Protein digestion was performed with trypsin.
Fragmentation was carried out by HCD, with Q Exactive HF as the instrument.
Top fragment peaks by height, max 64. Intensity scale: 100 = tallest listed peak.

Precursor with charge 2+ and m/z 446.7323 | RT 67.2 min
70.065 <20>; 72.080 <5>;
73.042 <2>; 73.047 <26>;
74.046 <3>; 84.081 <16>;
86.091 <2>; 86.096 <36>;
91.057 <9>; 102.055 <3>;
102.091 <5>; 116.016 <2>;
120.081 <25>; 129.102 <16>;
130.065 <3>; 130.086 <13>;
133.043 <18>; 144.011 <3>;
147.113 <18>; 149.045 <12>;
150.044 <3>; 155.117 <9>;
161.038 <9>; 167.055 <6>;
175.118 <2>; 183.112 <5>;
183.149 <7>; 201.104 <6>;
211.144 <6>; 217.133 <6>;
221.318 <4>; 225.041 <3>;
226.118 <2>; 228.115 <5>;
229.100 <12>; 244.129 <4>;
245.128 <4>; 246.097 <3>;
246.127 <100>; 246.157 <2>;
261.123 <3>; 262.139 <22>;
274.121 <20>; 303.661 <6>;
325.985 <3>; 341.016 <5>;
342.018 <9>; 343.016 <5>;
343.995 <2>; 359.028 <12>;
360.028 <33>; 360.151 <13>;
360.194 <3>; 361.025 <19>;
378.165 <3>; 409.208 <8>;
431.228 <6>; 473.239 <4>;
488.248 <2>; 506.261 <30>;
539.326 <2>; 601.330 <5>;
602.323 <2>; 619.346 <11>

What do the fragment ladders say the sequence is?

A neutral mass of 891.450 Da follows from the precursor at m/z 446.7323 with charge 2+.

y series, read from the C-terminus, starting from water plus a proton (19.018):
y1 147.113: +128.095 = K
y2 262.139: +115.026 = D
y3 409.208: +147.069 = F
y4 506.261: +97.053 = P
y5 619.346: +113.085 = L/I
The whole peptide (MH+) lies 273.11 above the last y ion, matching maybe C(+57.02) + L/I, or S + W; order not shown

Result: [273.11 Da]LPFDK, incomplete where a mass is shown. Mass does not tell L from I, so L stands for either.

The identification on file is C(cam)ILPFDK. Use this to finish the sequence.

273.11: C(cam)I, 273.115 by calculation
The whole peptide comes to 891.452 Da, against 891.450 measured.

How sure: near certain, 99%
Identified fragments: 147.113: y1, 262.139: y2, 409.208: y3, 506.261: y4, 619.346: y5, 274.121: b2, 129.102: y1-H2O, 130.086: y1-NH3, 244.129: y2-H2O, 488.248: y4-H2O, 601.330: y5-H2O, 602.323: y5-NH3, 133.043: a1, 246.127: a2, 183.149: internal LP-CO, 211.144: internal LP, 217.133: internal PF-CO, 245.128: internal PF, 473.239: internal LPFD, 70.065: Imm-P, 84.081: Imm-K-NH3, 86.096: Imm-L/I, 120.081: Imm-F